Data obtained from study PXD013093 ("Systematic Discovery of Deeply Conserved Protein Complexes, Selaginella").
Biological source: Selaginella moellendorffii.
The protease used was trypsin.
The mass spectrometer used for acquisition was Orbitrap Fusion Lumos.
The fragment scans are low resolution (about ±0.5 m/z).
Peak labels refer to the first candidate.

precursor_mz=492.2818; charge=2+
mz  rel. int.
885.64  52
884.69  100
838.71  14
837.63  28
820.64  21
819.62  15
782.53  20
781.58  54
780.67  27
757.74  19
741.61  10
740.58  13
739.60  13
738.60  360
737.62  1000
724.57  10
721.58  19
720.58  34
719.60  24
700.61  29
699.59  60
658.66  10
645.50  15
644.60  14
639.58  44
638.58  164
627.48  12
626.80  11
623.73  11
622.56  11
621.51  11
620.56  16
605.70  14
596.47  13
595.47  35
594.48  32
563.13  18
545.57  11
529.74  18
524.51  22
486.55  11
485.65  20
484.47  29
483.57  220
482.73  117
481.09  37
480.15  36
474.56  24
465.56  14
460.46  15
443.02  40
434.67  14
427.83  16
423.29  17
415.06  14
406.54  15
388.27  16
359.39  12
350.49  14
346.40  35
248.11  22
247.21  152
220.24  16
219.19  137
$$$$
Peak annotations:
m/z 524.51: y4
m/z 638.58: y5 +N
m/z 737.62: y6 +V
m/z 884.69: y7 +F
m/z 443.02: y7²⁺
m/z 247.21: b2 +VF
m/z 346.40: b3 +V
m/z 837.63: b7
m/z 719.60: y6-H2O
m/z 720.58: y6-NH3
m/z 820.64: b7-NH3
m/z 219.19: a2
m/z 483.57: prec-H2O²⁺
m/z 639.58: y5 13C
m/z 721.58: y6-NH3 13C
m/z 738.60: y6 13C
m/z 838.71: b7 13C
m/z 885.64: y7 13C
Best candidate: VFVNTYLK (firm)
Formula: C48H74N10O12; Calculated monoisotopic mass: 982.5488 Da; Precursor mass error: +0.3 ppm; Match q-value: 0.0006; Order not shown by the fragments: T5-L7